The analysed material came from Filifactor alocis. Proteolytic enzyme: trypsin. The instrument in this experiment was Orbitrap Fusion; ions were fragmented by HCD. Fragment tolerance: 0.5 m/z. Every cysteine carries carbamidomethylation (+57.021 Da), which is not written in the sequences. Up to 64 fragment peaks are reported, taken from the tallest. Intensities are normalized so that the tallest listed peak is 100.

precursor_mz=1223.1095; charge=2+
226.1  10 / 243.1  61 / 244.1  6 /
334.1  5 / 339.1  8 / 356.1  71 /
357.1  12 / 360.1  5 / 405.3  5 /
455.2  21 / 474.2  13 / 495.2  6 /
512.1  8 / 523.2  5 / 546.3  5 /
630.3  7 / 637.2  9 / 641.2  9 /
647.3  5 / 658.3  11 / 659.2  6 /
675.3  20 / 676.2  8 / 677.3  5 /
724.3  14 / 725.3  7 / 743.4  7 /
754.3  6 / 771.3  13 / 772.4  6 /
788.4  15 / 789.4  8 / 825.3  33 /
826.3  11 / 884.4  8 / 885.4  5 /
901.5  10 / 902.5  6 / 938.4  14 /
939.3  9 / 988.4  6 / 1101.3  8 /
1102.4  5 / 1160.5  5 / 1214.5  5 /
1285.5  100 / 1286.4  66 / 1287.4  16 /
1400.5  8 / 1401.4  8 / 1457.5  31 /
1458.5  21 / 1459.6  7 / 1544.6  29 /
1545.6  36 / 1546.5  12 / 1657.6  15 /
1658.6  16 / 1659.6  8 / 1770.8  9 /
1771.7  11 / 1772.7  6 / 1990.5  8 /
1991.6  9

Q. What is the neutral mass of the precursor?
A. 2444.204 Da, the result of (m/z minus 1.00728) times 2.

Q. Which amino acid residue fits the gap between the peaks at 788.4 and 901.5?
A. Peak-to-peak difference 113.1; matches leucine or isoleucine (L/I), residue mass 113.1.

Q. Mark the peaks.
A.
mz,ion
226.1,b2-NH3
243.1,b2
339.1,b3-NH3
356.1,b3
357.1,b3 isotope
360.1,y3
455.2,b4
474.2,y4
495.2,b5-NH3
512.1,b5
637.2,y5
647.3,a6
658.3,b6-NH3
675.3,b6
676.2,b6 isotope
724.3,y6
725.3,y6 isotope
771.3,b7-NH3
772.4,b7-NH3 isotope
788.4,b7
789.4,b7 isotope
825.3,y7
826.3,y7 isotope
884.4,b8-NH3
885.4,b8-NH3 isotope
901.5,b8
902.5,b8 isotope
938.4,y8
939.3,y8 isotope
988.4,b9
1101.3,y9
1102.4,y9 isotope
1160.5,b11
1285.5,y11
1286.4,y11 isotope
1400.5,y12
1401.4,y12 isotope
1457.5,y13
1458.5,y13 isotope
1544.6,y14
1657.6,y15
1658.6,y15 isotope
1770.8,y16
1771.7,y16 isotope

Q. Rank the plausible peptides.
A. NQLVGYLLSGDPSYITSYNNAR
Conf.: 99%

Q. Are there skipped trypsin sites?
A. Missed sites: 0.

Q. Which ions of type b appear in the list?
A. b2, b3, b4, b5, b6, b7, b8, b9 and b11.

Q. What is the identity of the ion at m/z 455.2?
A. The m/z 455.2 peak is b4, meaning the first 4 residues (NQLV), charge 1+.